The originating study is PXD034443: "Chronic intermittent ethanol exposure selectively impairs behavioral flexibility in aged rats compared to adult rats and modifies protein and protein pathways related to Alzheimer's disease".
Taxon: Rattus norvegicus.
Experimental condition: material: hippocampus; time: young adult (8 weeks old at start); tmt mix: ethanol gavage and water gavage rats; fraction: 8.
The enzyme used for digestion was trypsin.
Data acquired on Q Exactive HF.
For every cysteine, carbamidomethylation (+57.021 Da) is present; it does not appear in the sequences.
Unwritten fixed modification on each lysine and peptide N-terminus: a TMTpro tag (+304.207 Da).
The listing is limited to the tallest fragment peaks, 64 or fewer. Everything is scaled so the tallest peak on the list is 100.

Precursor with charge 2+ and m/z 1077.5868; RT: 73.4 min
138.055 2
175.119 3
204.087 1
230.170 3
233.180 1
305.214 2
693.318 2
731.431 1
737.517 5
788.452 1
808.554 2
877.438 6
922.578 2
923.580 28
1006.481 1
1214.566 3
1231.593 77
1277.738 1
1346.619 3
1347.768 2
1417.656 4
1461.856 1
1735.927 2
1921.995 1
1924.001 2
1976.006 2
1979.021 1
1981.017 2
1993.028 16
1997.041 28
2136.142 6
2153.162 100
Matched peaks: 175.119 -> y1 +R; 693.318 -> y5; 877.438 -> y7 +AI; 1006.481 -> y8 +E; 1231.593 -> y10 +PQ; 1346.619 -> y11 +D; 1417.656 -> y12 +A; 737.517 -> b1 +K; 808.554 -> b2 +A; 923.580 -> b3 +D; 1277.738 -> b6 +PQE; 1461.856 -> b8 +AI; 731.431 -> b8^2+; 788.452 -> b9^2+ +N; 1735.927 -> b10 +C; 1214.566 -> y10-NH3; 305.214 -> cleaved tag
Best candidate: KADPQEAINCLMR (prob. 0.99)
Formula: C79[13C]14H158N22[15N]4O27S2; Calculated mass: 2153.1582 Da; Intensity explained: 45%; Backbone bonds with an ion: 9 of 12; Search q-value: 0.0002